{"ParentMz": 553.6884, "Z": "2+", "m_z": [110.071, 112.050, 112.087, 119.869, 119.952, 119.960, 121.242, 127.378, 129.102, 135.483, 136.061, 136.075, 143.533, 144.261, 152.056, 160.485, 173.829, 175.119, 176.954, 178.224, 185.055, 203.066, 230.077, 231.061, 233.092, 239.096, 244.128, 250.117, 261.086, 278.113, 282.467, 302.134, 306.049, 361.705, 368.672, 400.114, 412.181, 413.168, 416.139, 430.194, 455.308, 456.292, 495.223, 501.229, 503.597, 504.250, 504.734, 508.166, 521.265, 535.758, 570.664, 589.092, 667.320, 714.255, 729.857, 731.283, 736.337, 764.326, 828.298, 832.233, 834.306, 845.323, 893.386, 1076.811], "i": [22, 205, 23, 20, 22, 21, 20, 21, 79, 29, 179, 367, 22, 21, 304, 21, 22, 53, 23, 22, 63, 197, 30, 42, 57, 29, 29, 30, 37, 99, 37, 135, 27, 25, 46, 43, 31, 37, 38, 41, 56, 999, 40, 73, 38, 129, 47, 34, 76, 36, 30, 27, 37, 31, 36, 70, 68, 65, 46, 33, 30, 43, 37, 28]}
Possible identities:
1. YNDDAQVS(ph)D, 99%
Modified residues: phosphorylation on S8
Elemental formula: C41H60N11O23P
Precursor mass error: +1.9 ppm
Intensity explained: 26%
Bond coverage: 4 of 8
Observed mass: 1105.362 Da
Labelled peaks: [(136.075, "imm(Y)"), (203.066, "y2-98"), (250.117, "a2"), (261.086, "b2-17"), (278.113, "b2"), (302.134, "y3-98"), (400.114, "y3"), (416.139, "internal NDDA"), (430.194, "y4-98"), (501.229, "y5-98"), (508.166, "b4"), (714.255, "y6"), (731.283, "y7-98"), (845.323, "y8-98")]

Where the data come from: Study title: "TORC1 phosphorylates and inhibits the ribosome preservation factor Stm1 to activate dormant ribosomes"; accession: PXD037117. The study covers Saccharomyces cerevisiae and Homo sapiens. Instrument: Orbitrap Fusion Lumos.